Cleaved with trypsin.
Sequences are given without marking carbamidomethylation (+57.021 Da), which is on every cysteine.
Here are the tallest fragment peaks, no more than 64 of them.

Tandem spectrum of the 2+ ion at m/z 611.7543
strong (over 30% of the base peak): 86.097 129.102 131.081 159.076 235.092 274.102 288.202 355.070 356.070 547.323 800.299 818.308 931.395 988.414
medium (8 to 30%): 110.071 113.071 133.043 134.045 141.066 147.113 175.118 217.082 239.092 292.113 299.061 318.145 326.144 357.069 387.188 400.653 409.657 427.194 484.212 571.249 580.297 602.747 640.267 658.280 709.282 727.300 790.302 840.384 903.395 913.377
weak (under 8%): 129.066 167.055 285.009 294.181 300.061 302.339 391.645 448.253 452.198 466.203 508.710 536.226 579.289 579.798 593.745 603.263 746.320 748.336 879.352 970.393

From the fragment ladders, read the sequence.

Converting the precursor at m/z 611.7543 (2+) to neutral mass gives 1221.494 Da.

Start at 19.018 (water plus a proton) and follow the y series from the C-terminus:
y1 134.045: +115.027 = D
y2 235.092: +101.047 = T
y3 292.113: +57.021 = G
Remainder from the last y ion to MH+: 930.39 = an unresolved gap

We read the b series from the N-terminus, starting from a proton (1.007):
b(n) 326.144: +325.137 = an unresolved gap
b(n) 427.194: +101.050 = T
b(n) 484.212: +57.018 = G
b(n) 571.249: +87.037 = S
b(n) 658.280: +87.031 = S
b(n) 818.308: +160.028 = C(+57.02)
b(n) 931.395: +113.087 = L/I
b(n) 988.414: +57.019 = G
Beyond the last b ion, up to the whole peptide (MH+, less water): 216.08 = a gap (could be D + T, or E + S, in either order)

Putting the steps together: (325.137 Da)TGSSCLGTD. This is not a full sequence. Mass does not tell L from I, so L stands for either.

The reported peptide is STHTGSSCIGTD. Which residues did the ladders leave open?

STH weighs 325.139, for the gap of 325.137.
Its calculated mass is 1221.493 Da, and the precursor gives 1221.494.

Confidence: 0.99
Ion assignments:
| m/z | ion |
|---|---|
| 134.045 | y1 |
| 235.092 | y2 |
| 292.113 | y3 |
| 326.144 | b3 |
| 427.194 | b4 |
| 484.212 | b5 |
| 571.249 | b6 |
| 658.280 | b7 |
| 818.308 | b8 |
| 409.657 | b8²⁺ |
| 931.395 | b9 |
| 466.203 | b9²⁺ |
| 988.414 | b10 |
| 217.082 | y2-H2O |
| 274.102 | y3-H2O |
| 387.188 | y4-H2O |
| 879.352 | y9-H2O |
| 508.710 | y10-H2O²⁺ |
| 640.267 | b7-H2O |
| 800.299 | b8-H2O |
| 400.653 | b8-H2O²⁺ |
| 913.377 | b9-H2O |
| 970.393 | b10-H2O |
| 536.226 | b11-H2O²⁺ |
| 903.395 | a9 |
| 602.747 | parent-H2O²⁺ |
| 131.081 | internal TG-CO |
| 141.066 | internal TG-H2O |
| 159.076 | internal TG |
| 86.097 | imm L/I |
| 110.071 | imm H |
| 133.043 | imm C(cam) |